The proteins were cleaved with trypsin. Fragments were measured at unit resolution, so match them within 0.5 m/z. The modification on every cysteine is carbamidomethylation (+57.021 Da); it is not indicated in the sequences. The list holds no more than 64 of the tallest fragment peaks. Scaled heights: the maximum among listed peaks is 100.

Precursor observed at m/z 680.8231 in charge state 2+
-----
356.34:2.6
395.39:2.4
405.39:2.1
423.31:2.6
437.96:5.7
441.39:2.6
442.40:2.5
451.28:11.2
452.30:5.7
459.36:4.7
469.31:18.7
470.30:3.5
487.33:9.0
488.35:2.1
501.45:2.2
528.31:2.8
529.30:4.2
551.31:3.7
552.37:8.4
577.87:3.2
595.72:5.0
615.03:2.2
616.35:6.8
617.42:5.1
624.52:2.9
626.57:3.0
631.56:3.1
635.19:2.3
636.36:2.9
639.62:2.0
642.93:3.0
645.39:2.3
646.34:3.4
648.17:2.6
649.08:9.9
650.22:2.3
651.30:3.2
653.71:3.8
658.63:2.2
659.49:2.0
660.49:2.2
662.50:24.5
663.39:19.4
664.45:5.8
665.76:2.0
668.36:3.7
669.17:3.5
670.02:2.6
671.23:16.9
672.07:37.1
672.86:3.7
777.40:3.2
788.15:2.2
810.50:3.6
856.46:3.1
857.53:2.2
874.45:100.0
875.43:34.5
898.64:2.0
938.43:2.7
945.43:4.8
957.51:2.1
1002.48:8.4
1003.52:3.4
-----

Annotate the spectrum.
[(423.31, "y3"), (552.37, "y4"), (777.40, "y6"), (874.45, "y7"), (945.43, "y8"), (1002.48, "y9"), (487.33, "b6"), (938.43, "b10"), (856.46, "y7-H2O"), (469.31, "b6-H2O"), (672.07, "precursor-H2O²⁺"), (470.30, "b6-H2O isotope"), (488.35, "b6 isotope"), (857.53, "y7-H2O isotope"), (875.43, "y7 isotope"), (1003.52, "y9 isotope")]

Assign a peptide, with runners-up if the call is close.
1) IGSTGAPPQEEM(+15.99)K [98%]

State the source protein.
28S ribosomal protein S9, mitochondrial (A0A8W8JAP3), residues 182 to 194 (other genes whose proteins hold it: 3).